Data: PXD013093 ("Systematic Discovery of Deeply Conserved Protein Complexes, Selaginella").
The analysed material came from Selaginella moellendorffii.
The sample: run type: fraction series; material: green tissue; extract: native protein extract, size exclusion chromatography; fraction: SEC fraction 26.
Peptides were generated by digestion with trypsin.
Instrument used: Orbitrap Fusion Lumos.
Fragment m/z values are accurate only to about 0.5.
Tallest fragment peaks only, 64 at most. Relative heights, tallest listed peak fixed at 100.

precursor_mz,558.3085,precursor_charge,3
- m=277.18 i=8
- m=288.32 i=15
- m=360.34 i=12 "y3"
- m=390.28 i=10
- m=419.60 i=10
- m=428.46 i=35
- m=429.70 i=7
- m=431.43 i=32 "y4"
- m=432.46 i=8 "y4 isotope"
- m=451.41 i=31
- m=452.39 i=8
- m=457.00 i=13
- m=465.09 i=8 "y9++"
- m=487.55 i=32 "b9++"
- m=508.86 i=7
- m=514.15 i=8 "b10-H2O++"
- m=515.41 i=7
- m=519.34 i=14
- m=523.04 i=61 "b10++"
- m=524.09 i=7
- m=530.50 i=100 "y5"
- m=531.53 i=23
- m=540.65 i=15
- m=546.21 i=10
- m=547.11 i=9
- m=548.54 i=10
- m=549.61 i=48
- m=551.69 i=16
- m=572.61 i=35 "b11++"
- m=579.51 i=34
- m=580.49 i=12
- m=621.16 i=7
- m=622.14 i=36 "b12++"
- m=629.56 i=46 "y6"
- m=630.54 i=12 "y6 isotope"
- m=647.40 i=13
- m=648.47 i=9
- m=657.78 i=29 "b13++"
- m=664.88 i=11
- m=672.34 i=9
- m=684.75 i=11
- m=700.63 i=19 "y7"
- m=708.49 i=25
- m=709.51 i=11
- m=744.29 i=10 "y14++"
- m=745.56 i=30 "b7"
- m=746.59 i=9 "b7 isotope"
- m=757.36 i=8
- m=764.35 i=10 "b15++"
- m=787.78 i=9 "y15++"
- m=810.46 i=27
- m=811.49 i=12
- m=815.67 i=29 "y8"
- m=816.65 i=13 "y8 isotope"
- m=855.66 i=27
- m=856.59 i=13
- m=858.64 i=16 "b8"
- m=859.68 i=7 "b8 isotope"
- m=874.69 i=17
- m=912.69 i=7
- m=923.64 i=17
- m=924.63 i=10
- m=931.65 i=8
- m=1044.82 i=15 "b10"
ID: VSSKEDVIDAVVANVK
Match probability: 0.99
Lower-ranked matches: none in contention
PTMs: none; Chemical formula: C72H125N19O26; Calculated monoisotopic mass: 1671.9043 Da; Mass error: -0.4 ppm; Observed mass: 1671.904 Da; Order taken from the database: S3-V7, N14-V15